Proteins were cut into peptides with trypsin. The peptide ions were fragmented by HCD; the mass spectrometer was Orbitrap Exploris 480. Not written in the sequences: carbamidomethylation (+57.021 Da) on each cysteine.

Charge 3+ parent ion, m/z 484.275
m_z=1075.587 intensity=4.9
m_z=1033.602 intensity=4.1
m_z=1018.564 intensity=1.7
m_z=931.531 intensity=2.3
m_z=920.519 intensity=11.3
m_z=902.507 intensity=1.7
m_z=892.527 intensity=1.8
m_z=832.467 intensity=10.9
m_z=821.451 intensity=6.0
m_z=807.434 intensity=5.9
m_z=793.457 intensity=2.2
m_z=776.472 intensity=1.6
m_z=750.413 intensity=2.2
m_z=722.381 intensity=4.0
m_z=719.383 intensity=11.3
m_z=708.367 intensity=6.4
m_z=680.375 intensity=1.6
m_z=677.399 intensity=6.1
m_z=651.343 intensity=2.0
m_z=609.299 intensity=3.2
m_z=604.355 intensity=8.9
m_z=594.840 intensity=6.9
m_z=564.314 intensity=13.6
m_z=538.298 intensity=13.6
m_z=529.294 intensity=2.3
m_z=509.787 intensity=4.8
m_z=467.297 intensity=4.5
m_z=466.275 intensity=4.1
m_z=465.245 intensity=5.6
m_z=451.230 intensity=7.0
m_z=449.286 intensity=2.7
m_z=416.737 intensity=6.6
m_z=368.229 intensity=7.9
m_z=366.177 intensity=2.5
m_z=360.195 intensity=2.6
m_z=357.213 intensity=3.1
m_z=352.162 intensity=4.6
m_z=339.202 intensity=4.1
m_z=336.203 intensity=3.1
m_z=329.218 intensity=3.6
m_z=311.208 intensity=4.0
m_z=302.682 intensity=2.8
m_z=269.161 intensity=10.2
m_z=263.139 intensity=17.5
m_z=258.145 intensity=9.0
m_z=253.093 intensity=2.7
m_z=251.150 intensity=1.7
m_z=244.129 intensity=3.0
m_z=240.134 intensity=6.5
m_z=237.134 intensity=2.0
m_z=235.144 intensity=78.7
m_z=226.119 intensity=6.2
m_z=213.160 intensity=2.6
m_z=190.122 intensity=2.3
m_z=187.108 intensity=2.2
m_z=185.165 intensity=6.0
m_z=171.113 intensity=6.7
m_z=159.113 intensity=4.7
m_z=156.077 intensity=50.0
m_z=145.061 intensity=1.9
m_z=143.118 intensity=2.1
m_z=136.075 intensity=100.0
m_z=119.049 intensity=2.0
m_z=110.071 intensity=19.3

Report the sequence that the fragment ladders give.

Precursor record: m/z 484.275 | charge 3+ | neutral mass 1449.803 Da.

y ladder, starting at 19.018 for water plus a proton, read from the C-terminus:
y1 156.077: +137.059 = H
y2 269.161: +113.084 = L/I
y3 368.229: +99.068 = V
y4 467.297: +99.068 = V
y5 604.355: +137.058 = H
y6 719.383: +115.028 = D
y7 832.467: +113.084 = L/I
y8 931.531: +99.064 = V
y9 1018.564: +87.033 = S
y10 1075.587: +57.023 = G
MH+ - last y ion: 375.22 = residues not identified by this step

Partial sequence: [375.22 Da]GSVLDHVVLH. Each L may be isoleucine.

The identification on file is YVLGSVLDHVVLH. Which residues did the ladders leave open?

YVL weighs 375.216, for the gap of 375.22.
Whole peptide: calculated 1449.798 Da, measured 1449.803.

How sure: 99%
Explained peaks: H immonium (110.07), Y immonium (136.08), int. LG-CO (143.12), int. GS (145.06), y1 (156.08), int. SV-CO (159.11), int. LG (171.11), int. VL-CO (185.17), int. SV (187.11), int. VL (213.16), int. GSV-H2O (226.12), a2 (235.14), int. HV (237.13), int. LGS-H2O (240.13), int. GSV (244.13), y2-H2O (251.15), int. DH (253.09), int. LGS (258.15), b2 (263.14), y2 (269.16), y5++ (302.68), int. HVV (336.20), int. DHV (352.16), int. VLGS (357.21), y6++ (360.20), int. LDH (366.18), y3 (368.23), y7++ (416.74), y4-H2O (449.29), int. DHVV (451.23), int. VLDH (465.25), y8++ (466.28), y4 (467.30), y9++ (509.79), y10-H2O++ (529.29), y10++ (538.30), y11++ (594.84), y5 (604.36), y6 (719.38), y7 (832.47), y8 (931.53), y9 (1018.56), y10 (1075.59)